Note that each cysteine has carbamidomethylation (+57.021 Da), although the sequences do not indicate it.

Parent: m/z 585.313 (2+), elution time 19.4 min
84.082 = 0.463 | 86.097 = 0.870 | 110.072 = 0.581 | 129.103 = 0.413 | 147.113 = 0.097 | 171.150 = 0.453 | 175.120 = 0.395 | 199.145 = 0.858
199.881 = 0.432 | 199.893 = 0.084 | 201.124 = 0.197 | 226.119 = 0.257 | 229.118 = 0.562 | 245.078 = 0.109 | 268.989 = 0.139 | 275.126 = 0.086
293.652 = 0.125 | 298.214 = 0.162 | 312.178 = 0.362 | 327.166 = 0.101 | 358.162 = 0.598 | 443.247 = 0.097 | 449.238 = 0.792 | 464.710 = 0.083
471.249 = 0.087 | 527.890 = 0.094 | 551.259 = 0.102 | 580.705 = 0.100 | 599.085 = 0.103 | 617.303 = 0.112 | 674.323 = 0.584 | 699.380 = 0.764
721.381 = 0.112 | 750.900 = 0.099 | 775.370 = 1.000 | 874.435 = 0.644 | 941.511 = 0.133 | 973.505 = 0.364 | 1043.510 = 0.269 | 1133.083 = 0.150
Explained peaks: 86.097 -> imm. L/I; 110.072 -> imm. H; 175.120 -> y1; 201.124 -> a2; 229.118 -> b2; 245.078 -> int. DE; 275.126 -> int. HH; 293.652 -> y4(2+); 312.178 -> y2; 358.162 -> b3; 449.238 -> y3; 471.249 -> b4; 699.380 -> y5; 721.381 -> b6; 941.511 -> y7
Top candidate: IDEILHHHR - 99%
Mods: none | Elemental formula: C51H80N18O14 | Theoretical neutral mass: 1168.6101 Da | Matched intensity: 44% | From protein: MBL fold metallo-hydrolase (FUT82_04235, A0A0B7GTR1) | Position in protein: 243-251 | Observed mass: 1168.611 Da

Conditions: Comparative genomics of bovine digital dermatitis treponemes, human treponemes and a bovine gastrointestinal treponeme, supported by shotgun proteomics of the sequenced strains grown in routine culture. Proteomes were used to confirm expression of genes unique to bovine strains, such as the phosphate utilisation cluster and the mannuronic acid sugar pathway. Conditions of this sample: organism: Treponema phagedenis; material: cell pellet. The digesting enzyme was trypsin. Instrument for these spectra: Q Exactive.